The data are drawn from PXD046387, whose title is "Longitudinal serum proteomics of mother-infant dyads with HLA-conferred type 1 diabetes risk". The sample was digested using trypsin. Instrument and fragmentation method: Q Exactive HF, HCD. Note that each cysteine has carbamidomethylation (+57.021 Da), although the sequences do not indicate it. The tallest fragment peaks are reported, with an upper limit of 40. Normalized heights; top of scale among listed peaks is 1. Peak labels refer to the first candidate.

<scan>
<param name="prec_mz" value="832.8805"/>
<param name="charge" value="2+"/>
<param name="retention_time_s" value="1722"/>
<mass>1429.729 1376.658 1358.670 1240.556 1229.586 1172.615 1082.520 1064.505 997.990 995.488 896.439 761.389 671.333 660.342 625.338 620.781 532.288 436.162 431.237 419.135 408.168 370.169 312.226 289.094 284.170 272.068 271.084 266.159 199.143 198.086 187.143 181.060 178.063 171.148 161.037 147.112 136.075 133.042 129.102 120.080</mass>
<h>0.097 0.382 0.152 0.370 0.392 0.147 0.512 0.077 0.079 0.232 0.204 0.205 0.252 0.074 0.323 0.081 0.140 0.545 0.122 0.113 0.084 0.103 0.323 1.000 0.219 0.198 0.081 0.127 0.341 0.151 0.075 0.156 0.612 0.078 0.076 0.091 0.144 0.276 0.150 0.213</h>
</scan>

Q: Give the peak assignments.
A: y1 +K = 147.11, y2 +H = 284.17, y3 +F = 431.24, y4 +T = 532.29, y5 +Q = 660.34, y6 +T = 761.39, y8 +YA = 995.49, y9 +S = 1082.52, y10 +F = 1229.59, y11 +F = 1376.66, b2 +CQ = 289.09, b3 +F = 436.16, y1-H2O = 129.10, y2-H2O = 266.16, y9-H2O = 1064.51, b2-H2O = 271.08, b2-NH3 = 272.07, b3-NH3 = 419.14, a1 = 133.04, a3 = 408.17, F immonium = 120.08, Y immonium = 136.08

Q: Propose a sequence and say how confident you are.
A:
#1 CQFFSYATQTFHK [confident, 99%]

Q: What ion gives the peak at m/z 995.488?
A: The signal at m/z 995.488 is annotated y8: the last 8 residues (YATQTFHK), charge 1+.

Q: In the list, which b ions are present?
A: b2 and b3.